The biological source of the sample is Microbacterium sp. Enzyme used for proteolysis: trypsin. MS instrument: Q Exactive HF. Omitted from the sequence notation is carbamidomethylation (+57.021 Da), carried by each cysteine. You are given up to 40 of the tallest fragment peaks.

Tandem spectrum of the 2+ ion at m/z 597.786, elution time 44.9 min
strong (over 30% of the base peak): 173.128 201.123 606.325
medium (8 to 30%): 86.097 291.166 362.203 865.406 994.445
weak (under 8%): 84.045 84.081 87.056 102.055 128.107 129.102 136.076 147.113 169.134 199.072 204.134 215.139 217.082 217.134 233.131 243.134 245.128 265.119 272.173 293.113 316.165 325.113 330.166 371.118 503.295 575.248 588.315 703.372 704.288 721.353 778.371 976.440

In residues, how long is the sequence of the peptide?
Peptide length = 12 residues.

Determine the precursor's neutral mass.
That works out to 1193.557 Da: (m/z − 1.00728) × 2.

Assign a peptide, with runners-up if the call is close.
1. SLESGDPFASGK | 99%

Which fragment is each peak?
y1 (147.113) | y2 (204.134) | y3 (291.166) | y4 (362.203) | y6 (606.325) | y7 (721.353) | y8 (778.371) | y9 (865.406) | y10 (994.445) | b2 (201.123) | b3 (330.166) | y1-H2O (129.102) | y6-H2O (588.315) | y10-H2O (976.440) | a2 (173.128) | internal ES-H2O (199.072) | internal LE-CO (215.139) | internal ES (217.082) | internal PF-CO (217.134) | internal LE (243.134) | internal PF (245.128) | internal PFA (316.165) | imm E-H2O (84.045) | imm K-NH3 (84.081) | imm L/I (86.097) | imm E (102.055)